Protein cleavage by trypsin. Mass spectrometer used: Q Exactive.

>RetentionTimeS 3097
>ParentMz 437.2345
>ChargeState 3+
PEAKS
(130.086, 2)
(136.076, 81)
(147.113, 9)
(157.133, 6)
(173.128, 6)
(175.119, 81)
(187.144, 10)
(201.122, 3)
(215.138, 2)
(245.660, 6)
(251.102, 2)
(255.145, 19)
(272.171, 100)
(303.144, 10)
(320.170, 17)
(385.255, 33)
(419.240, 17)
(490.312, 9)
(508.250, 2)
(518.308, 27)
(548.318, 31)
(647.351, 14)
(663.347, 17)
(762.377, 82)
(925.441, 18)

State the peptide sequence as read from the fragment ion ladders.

The precursor at m/z 437.2345, charge 3+, has a neutral mass of 1308.682 Da.

y ladder, read from the C-terminal end, beginning with water plus a proton (19.018):
y1 175.119: +156.101 = R
y2 272.171: +97.052 = P
y3 385.255: +113.084 = L/I
y4 548.318: +163.063 = Y
y5 663.347: +115.029 = D
MH+ exceeds the last y ion by 646.34, corresponding to a gap, left open

For the b series, read from the N-terminus and start from a proton (1.007):
b2 320.170: +319.163 = a gap that could be R + Y
b3 419.240: +99.070 = V
b4 518.308: +99.068 = V
b5 647.351: +129.043 = E
b6 762.377: +115.026 = D
b7 925.441: +163.064 = Y
From the last b ion to the whole peptide (MH+, less water): 366.24 = a gap, left open

These steps get as far as <gap 319.163>VVEDYLPR, leaving the gaps open. Mass does not tell L from I, so L stands for either.

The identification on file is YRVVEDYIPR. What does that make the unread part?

YR weighs 319.164, for the gap of 319.163.
The peptide's calculated mass is 1308.683 Da.

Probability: 99%
Ions assigned:
* 136.08 = Y immonium
* 175.12 = y1
* 255.15 = y2-NH3
* 272.17 = y2
* 303.14 = b2-NH3
* 320.17 = b2
* 385.26 = y3
* 419.24 = b3
* 490.31 = a4
* 518.31 = b4
* 548.32 = y4
* 647.35 = b5
* 663.35 = y5
* 762.38 = b6
* 925.44 = b7